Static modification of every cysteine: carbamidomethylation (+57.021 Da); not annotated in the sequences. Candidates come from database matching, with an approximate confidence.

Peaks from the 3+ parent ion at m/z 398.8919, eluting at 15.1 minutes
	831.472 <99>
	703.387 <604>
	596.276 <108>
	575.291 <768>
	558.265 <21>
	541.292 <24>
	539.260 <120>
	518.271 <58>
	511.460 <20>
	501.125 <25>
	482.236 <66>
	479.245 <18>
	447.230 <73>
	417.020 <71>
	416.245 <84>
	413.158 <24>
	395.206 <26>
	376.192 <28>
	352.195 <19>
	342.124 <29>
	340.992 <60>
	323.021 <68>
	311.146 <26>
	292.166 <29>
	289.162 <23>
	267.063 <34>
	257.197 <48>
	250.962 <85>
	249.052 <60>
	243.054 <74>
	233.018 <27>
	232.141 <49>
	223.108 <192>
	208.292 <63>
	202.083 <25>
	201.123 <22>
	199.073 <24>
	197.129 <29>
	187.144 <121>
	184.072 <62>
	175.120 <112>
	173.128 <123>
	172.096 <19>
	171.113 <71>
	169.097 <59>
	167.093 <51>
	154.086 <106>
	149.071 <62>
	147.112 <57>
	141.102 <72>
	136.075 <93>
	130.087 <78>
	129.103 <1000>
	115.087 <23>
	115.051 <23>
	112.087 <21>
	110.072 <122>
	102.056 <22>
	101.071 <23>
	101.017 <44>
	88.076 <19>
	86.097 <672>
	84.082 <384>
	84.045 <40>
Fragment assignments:
y1 +R: 175.120
y2 +N: 289.162
y3 +S: 376.192
y4 +A: 447.230
y5 +A: 518.271
y6 +G: 575.291
y7 +K: 703.387
y7^2+: 352.195
y8 +K: 831.472
y8^2+: 416.245
y10^2+ +SY: 541.292
b2 +IS: 201.123
y6-NH3: 558.265
a2: 173.128
internal SN-H2O: 184.072
internal SN: 202.083
internal KK: 257.197
internal YK: 292.166
immonium K-NH3: 84.082
immonium L/I: 86.097
immonium R-NH3: 112.087
immonium Y: 136.075
Best hit: ISYKKGAASNR [confident, 99%]
Monoisotopic mass: 1193.6517 Da
Precursor error: +1.8 ppm
Cleavages seen: 10 of 10
Order not fixed by the main ion series: none

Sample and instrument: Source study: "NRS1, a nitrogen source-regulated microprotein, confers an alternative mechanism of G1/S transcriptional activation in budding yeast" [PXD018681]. The biological source of the sample is Saccharomyces cerevisiae. Digestion of the proteins employed trypsin. The experiment used Q Exactive HF as its mass spectrometer.